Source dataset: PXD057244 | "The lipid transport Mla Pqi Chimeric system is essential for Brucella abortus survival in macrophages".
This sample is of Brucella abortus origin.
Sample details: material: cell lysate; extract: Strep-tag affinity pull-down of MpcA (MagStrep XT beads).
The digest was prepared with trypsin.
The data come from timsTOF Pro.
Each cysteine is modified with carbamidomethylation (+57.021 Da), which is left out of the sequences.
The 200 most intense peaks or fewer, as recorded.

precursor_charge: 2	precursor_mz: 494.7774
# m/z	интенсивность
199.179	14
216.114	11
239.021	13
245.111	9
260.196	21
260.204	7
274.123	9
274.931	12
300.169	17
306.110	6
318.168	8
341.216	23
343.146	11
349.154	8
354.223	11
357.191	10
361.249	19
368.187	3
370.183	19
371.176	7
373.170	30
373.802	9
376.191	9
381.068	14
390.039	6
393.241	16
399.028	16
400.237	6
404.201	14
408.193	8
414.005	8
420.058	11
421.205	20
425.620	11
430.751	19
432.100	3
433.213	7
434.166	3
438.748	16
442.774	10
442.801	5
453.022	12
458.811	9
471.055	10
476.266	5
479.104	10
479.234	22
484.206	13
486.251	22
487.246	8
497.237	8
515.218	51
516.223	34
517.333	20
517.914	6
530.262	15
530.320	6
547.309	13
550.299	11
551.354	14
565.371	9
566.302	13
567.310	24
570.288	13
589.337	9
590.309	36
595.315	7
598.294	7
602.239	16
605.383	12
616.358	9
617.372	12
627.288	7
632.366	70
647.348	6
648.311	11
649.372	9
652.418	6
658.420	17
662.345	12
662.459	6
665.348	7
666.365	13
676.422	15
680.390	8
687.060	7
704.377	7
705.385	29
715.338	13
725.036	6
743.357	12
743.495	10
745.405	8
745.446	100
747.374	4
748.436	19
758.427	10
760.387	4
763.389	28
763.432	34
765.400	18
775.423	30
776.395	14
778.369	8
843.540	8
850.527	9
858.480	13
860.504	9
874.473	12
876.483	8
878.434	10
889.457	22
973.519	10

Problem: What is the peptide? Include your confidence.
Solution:
1) GWLDSGILK, 95%

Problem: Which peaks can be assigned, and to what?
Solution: {"216.114": "a2", "260.196": "y2", "357.191": "b3", "517.333": "y5", "632.366": "y6", "745.446": "y7"}

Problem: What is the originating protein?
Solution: Pyrroline-5-carboxylate reductase (proC, Q578R1), residues 20 to 28.

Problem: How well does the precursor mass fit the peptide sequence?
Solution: We calculate m/z 494.7767, so the error is +1.3 ppm.